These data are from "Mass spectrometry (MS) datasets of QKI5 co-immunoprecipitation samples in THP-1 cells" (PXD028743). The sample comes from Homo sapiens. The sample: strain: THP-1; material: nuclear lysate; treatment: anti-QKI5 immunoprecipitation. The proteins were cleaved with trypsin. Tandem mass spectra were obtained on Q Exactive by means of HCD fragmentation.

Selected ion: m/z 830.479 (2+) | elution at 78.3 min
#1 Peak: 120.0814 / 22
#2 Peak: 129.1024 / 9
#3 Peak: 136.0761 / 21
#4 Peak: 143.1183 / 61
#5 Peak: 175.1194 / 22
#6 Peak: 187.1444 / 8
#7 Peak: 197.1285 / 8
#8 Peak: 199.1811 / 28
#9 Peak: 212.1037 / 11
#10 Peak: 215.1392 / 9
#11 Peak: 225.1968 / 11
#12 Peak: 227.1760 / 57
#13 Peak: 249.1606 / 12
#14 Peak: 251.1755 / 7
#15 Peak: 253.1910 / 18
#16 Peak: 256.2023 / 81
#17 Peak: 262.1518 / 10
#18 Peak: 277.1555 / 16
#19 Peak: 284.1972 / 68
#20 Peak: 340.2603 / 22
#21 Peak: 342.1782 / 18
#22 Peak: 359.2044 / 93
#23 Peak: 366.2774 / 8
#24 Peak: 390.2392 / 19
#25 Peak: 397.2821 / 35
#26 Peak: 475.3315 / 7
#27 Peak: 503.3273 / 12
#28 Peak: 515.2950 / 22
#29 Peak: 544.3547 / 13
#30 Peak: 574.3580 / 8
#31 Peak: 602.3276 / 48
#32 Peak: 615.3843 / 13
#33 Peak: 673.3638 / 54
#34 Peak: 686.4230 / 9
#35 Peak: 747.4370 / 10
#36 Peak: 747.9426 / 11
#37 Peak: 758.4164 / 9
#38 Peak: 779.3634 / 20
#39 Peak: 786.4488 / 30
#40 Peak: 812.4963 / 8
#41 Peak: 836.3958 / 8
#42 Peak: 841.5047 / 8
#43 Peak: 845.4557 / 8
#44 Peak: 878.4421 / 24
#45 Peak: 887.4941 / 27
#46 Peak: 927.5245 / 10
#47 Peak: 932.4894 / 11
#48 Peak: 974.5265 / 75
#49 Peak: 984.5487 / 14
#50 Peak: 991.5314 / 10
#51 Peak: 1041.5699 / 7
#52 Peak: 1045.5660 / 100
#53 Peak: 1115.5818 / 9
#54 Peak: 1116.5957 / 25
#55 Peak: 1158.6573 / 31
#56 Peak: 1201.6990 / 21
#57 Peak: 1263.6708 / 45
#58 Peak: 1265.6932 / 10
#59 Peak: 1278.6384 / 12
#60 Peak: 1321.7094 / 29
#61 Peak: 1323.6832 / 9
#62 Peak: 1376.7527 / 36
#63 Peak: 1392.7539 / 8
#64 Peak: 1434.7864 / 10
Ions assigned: 175.1194 y_1, 262.1518 y_2, 758.4164 y_7, 845.4557 y_8, 932.4894 y_9, 1045.5660 y_10, 615.3843 b_5, 197.1285 b_2-CH4SO
Proposed peptide: IM(ox)LIKLSSPATLNSR, 50%
Neutral mass: 1658.943 Da